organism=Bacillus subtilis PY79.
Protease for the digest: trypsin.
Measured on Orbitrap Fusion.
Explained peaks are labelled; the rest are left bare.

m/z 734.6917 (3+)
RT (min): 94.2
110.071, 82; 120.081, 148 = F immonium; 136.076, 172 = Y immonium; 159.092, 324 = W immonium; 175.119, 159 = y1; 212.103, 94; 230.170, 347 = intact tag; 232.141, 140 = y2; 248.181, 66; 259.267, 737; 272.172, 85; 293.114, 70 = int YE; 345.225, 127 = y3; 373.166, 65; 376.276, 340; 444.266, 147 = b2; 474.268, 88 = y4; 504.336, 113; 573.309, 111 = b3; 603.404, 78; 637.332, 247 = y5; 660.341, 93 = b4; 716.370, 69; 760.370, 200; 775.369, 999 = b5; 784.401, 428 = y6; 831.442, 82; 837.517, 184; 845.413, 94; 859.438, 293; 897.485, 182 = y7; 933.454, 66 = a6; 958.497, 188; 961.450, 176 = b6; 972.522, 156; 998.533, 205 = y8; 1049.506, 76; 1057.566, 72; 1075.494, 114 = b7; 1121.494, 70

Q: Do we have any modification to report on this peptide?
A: Yes, namely a TMT 6/10/11-plex tag on the N-terminus.

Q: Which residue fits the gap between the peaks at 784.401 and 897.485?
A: The interval measures 113.084 and matches leucine or isoleucine (L/I), residue mass 113.084.

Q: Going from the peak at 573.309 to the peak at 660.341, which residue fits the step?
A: The residue mass of serine (S) is 87.032, which matches the gap of 87.032.

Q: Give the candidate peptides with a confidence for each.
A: [TMT6plex]-VDESDWNETLFYELGR
Certainty: very strong
Looks chimeric with: [TMT6plex]-QTDEGVIVETEIDLSELPHVQK[TMT6plex], charge 4, m/z 735.15; its peaks: y1 376.276, y2 504.336, y3 603.404, b5 760.370, y5 837.517, b6 859.438, b7 972.522